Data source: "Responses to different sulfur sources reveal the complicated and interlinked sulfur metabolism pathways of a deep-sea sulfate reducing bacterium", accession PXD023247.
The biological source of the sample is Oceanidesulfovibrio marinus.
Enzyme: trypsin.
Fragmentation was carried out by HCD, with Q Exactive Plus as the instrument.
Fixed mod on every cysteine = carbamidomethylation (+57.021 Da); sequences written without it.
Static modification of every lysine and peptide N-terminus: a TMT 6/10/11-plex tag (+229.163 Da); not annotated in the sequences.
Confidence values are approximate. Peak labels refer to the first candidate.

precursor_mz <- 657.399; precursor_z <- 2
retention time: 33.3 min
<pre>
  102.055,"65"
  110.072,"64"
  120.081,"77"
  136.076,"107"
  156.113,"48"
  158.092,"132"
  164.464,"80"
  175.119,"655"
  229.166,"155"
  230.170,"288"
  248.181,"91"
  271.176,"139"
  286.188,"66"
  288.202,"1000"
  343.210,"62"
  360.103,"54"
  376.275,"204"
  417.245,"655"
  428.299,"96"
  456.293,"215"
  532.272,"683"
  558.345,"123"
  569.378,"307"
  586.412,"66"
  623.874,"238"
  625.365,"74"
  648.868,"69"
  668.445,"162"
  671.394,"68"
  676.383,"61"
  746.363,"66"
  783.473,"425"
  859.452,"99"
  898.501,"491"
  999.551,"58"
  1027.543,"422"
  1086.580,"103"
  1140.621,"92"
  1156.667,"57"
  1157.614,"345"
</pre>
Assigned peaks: none
Interpretation: not identified
Measured neutral mass: 1312.783 Da